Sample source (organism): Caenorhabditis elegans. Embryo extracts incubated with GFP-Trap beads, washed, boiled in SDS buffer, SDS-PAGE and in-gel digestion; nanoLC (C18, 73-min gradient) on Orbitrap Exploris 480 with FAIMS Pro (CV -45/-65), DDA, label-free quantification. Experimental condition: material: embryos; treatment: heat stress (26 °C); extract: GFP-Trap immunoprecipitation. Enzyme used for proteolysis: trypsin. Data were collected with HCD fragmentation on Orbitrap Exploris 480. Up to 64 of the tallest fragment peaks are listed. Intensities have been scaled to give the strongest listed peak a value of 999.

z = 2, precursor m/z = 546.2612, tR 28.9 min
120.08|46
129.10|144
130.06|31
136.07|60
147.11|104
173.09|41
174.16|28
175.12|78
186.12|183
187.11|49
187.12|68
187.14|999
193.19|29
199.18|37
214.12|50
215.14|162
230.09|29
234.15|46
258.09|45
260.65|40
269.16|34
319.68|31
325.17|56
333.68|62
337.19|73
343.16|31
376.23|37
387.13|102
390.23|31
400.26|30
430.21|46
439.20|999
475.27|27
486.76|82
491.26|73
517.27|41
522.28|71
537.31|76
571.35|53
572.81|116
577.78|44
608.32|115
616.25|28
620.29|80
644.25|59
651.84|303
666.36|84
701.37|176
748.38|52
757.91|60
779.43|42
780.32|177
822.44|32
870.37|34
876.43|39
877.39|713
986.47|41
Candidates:
1) TLPC(cam)EWASK (0.99)
Elemental formula: C48H74N12O15S | Intensity explained: 58% | Protein match: Protein let-99 (let-99, Q21341) | Organism: Caenorhabditis elegans | Observed mass: 1090.508 Da
Marked peaks:
120.08|46 ?
129.10|144 y1-H2O
130.06|31 ?
136.07|60 ?
147.11|104 y1
173.09|41 ?
174.16|28 ?
175.12|78 ?
186.12|183 ?
187.11|49 ?
187.12|68 ?
187.14|999 a2
193.19|29 ?
199.18|37 ?
214.12|50 ?
215.14|162 b2
230.09|29 internal-PC(cam)-CO
234.15|46 y2
258.09|45 internal-PC(cam)
260.65|40 ?
269.16|34 ?
319.68|31 ?
325.17|56 ?
333.68|62 ?
337.19|73 ?
343.16|31 ?
376.23|37 ?
387.13|102 internal-PC(cam)E
390.23|31 ?
400.26|30 ?
430.21|46 ?
439.20|999 y7++
475.27|27 ?
486.76|82 ?
491.26|73 y4
517.27|41 ?
522.28|71 ?
537.31|76 ?
571.35|53 ?
572.81|116 ?
577.78|44 ?
608.32|115 ?
616.25|28 ?
620.29|80 y5
644.25|59 internal-PC(cam)EWA
651.84|303 ?
666.36|84 ?
701.37|176 ?
748.38|52 ?
757.91|60 ?
779.43|42 ?
780.32|177 y6
822.44|32 ?
870.37|34 ?
876.43|39 ?
877.39|713 y7
986.47|41 ?